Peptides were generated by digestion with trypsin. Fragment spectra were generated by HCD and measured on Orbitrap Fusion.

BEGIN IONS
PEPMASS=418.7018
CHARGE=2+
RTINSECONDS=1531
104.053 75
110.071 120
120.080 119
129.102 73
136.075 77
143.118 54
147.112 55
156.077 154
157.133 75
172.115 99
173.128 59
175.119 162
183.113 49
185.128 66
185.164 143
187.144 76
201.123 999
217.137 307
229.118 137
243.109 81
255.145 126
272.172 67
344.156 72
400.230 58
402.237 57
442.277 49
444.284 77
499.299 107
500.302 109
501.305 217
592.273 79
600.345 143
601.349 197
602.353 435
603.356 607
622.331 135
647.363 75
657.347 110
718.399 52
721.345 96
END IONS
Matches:
* MITFTSH (prob. 65%)
Observed mass: 835.389 Da
Ions assigned: 104.05: imm. M, 110.07: imm. H, 120.08: imm. F, 156.08: y1+, 217.14: a2+, 243.11: y2+, 344.16: y3+, 592.27: y5+